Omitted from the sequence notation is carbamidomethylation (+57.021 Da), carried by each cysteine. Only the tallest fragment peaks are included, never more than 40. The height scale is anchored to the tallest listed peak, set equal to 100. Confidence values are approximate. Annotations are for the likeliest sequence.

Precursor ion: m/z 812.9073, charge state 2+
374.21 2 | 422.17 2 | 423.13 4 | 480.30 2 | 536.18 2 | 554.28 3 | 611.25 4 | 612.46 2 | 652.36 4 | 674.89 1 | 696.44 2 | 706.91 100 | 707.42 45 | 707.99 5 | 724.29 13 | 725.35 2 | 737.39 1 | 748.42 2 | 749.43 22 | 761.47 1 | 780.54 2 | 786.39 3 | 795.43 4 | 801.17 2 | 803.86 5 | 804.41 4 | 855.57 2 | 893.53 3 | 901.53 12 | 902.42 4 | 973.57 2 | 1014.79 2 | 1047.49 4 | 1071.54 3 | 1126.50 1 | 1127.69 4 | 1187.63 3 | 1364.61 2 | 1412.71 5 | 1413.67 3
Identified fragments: 374.21 y3 +LNK; 786.39 y7; 901.53 y8 +D; 1071.54 y10 +GI; 554.28 b6; 611.25 b7 +G; 724.29 b8 +I; 1364.61 b14; 536.18 b6-H2O; 707.42 b8-NH3 or y14++; 803.86 precursor-H2O++; 725.35 b8 13C; 902.42 y8 13C
Call: [-17.0265]-QVSANAGIDPTDVLNK 90%
Chemical formula: C69H113N19O26; Precursor mass error: -6.4 ppm; Bonds covered: 6 of 15; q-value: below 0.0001; Protein match: T-complex protein 1 subunit eta (AB1Y20_012104, A0AB34IPZ6); Residues: 454-469; Taxon: Prymnesium parvum; Precursor neutral mass: 1623.800 Da

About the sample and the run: The biological source of the sample is Prymnesium parvum. Experimental condition: strain: 12B1; material: lyophilized cell pellet; extract: tryptic peptides (urea/SDS lysate). Proteins were digested with trypsin. Spectra from Orbitrap Fusion, fragmentation method CID. Fragment masses are of low resolution, good to about 0.5 m/z.